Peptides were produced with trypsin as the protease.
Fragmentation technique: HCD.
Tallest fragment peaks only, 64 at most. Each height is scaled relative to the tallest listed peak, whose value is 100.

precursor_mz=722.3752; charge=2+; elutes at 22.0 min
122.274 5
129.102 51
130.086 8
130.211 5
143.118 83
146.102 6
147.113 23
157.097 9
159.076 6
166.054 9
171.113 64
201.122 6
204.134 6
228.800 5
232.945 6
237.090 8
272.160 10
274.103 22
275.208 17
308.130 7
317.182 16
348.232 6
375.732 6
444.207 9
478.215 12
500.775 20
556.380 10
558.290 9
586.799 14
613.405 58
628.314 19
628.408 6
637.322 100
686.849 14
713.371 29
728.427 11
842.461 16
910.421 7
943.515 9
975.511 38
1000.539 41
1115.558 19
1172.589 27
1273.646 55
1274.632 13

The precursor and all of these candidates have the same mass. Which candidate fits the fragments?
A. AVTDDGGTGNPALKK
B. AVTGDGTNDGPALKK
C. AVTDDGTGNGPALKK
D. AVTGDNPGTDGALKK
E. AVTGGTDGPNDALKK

B, that is, AVTGDGTNDGPALKK.

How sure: very strong, 99%
Peak assignments: 147.113 -> y_1; 275.208 -> y_2; 556.380 -> y_5; 613.405 -> y_6; 728.427 -> y_7; 842.461 -> y_8; 943.515 -> y_9; 1000.539 -> y_10; 500.775 -> y_10^2+; 1115.558 -> y_11; 558.290 -> y_11^2+; 1172.589 -> y_12; 586.799 -> y_12^2+; 1273.646 -> y_13; 637.322 -> y_13^2+; 686.849 -> y_14^2+; 171.113 -> b_2; 272.160 -> b_3; 444.207 -> b_5; 129.102 -> y_1-H2O; 130.086 -> y_1-NH3; 628.314 -> y_13-H2O^2+; 143.118 -> a_2; 713.371 -> precursor-H2O^2+; 159.076 -> int TG; 201.122 -> int VT; 274.103 -> int TGD